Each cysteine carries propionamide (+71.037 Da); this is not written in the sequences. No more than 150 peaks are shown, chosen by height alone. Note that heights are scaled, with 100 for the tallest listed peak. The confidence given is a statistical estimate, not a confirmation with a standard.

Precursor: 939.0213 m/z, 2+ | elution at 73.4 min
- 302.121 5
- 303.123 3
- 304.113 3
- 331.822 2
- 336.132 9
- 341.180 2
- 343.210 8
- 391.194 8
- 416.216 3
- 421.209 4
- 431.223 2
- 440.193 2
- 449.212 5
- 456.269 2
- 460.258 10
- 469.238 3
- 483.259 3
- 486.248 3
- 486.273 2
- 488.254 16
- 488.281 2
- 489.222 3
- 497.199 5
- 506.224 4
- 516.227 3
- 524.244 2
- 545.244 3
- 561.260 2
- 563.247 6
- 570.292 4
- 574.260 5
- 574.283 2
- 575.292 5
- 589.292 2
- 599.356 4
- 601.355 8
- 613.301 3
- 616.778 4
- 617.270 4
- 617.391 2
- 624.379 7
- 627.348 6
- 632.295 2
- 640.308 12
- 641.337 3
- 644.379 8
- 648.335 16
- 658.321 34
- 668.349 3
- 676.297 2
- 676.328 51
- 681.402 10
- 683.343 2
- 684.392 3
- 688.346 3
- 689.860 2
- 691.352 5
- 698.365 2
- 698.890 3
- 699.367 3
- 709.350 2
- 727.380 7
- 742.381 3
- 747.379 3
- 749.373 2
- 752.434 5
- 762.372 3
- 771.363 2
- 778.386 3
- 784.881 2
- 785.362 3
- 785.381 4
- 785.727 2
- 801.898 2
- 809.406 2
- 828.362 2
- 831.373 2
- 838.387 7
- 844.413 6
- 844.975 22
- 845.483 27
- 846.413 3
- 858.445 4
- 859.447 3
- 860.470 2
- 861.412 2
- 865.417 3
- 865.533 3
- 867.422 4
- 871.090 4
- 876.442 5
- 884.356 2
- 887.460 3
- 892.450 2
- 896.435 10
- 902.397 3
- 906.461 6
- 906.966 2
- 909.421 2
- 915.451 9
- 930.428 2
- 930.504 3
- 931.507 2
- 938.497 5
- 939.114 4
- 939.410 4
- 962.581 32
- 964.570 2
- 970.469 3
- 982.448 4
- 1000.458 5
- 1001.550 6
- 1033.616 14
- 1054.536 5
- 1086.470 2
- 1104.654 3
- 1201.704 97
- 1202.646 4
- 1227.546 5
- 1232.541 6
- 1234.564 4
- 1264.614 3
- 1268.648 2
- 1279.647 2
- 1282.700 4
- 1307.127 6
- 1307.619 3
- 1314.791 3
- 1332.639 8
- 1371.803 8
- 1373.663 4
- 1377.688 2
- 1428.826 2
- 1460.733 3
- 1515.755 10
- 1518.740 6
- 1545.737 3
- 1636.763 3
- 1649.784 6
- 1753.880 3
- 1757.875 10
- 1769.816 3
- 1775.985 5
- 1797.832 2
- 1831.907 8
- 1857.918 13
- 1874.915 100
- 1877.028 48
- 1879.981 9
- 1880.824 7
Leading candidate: TSPYGGLPAAPLAGPALPAR
Estimated confidence: 99%
Modified residues: none; Theoretical neutral mass: 1876.0207 Da; Matched intensity: 43%; Backbone bonds with an ion: 14 of 19; Taxon: Homo sapiens; Precursor neutral mass: 1876.028 Da; Order taken from the database: P3-Y4, P15-L17, P18-R20
What each peak is:
  343.210 y3
  421.209 a4
  449.212 b4
  506.224 b5
  545.244 b6-H2O
  563.247 b6
  601.355 y13^2
  624.379 y6
  648.335 a7
  658.321 b7-H2O
  676.328 b7
  681.402 y7
  752.434 y8
  844.413 b9
  844.975 y18^2
  845.483 y18^2+i
  865.533 y9
  887.460 a10
  915.451 b10
  930.504 precursor-NH3^2
  962.581 y10
  1033.616 y11
  1104.654 y12
  1201.704 y13
  1314.791 y14
  1371.803 y15
  1428.826 y16
  1775.985 y19
  1877.028 precursor

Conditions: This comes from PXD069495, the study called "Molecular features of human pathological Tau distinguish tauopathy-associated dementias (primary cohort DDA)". Species of origin: Homo sapiens. Protein cleavage by trypsin. The experiment used timsTOF Pro as its mass spectrometer.